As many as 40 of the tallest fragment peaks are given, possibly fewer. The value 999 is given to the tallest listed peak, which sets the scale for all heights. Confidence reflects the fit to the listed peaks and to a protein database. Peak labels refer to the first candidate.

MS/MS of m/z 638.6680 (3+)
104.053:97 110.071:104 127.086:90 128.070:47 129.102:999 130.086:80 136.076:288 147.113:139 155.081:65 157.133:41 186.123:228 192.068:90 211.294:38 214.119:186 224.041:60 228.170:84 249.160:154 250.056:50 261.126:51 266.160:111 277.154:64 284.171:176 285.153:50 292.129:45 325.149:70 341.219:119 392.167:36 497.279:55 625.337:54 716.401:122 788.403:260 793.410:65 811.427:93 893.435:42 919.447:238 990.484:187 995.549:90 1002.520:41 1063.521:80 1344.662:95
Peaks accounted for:
147.113	y1 +K
284.171	y2 +H
497.279	y4 +NV
625.337	y5 +Q
788.403	y6 +Y
919.447	y7 +M
990.484	y8 +A
1344.662	y12
228.170	b2 +VK
811.427	b9
995.549	b11 +LA
129.102	y1-H2O
130.086	y1-NH3
266.160	y2-H2O
277.154	b6-NH3²⁺
793.410	b9-H2O
127.086	int. GP-CO
155.081	int. GP
186.123	int. KG
214.119	int. NV
292.129	int. YQ
104.053	imm M
110.071	imm H
136.076	imm Y
Possible identities:
1. VKGPTSPGSLAMYQNVHK 0.99
Chemical formula: C84H136N24O25S; Monoisotopic mass: 1912.9829 Da; Mass error: -0.4 ppm; Explained intensity: 78%; Bonds covered: 10 of 17; Stretches of unproven order: V1-K2, G3-S6, P7-S9, N15-V16

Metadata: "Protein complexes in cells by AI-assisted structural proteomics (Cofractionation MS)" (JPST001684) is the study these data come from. Biological source: Bacillus subtilis subsp. subtilis str. 168. Sample conditions: strain: 168. Proteolysis was carried out with trypsin. Analysis was carried out on Q Exactive.